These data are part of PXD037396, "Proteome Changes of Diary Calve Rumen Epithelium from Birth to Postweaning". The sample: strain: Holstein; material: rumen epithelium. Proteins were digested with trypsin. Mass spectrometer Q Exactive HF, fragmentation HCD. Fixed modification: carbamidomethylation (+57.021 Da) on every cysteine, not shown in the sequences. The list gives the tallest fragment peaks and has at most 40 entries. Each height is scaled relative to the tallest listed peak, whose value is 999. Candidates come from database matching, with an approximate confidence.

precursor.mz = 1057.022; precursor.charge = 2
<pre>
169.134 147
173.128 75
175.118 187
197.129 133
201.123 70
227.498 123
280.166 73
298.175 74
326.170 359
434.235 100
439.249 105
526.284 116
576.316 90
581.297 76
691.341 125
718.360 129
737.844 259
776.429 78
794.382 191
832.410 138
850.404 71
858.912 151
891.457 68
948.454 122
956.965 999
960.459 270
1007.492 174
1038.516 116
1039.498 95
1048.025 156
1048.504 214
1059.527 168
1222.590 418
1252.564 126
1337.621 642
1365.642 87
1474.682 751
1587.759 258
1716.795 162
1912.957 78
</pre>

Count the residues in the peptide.
Its length is 18 residues.

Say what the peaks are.
169.134 = PV-28 internal | 173.128 = a2 | 175.118 = y1 | 197.129 = PV internal | 201.123 = b2 | 280.166 = b3-18 | 298.175 = b3 | 326.170 = PVE internal | 434.235 = y4 | 526.284 = b5 | 576.316 = PVELH internal | 581.297 = y5 | 691.341 = PVELHD internal | 718.360 = y6 | 737.844 = y12^2 | 776.429 = b7 | 794.382 = y13^2 | 832.410 = y7 | 850.404 = y14-17^2 | 858.912 = y14^2 | 891.457 = b8 | 948.454 = y16-17^2 | 956.965 = y16^2 | 960.459 = y8 | 1007.492 = y17^2 | 1048.025 = precursor-18^2 | 1048.504 = precursor-17^2 | 1059.527 = y9 | 1222.590 = y10 | 1337.621 = y11 | 1474.682 = y12 | 1587.759 = y13 | 1716.795 = y14

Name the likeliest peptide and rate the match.
  VTPVELHDYVQNHFTSAR (prob. 0.99)

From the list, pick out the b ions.
b2, b3, b5, b7 and b8.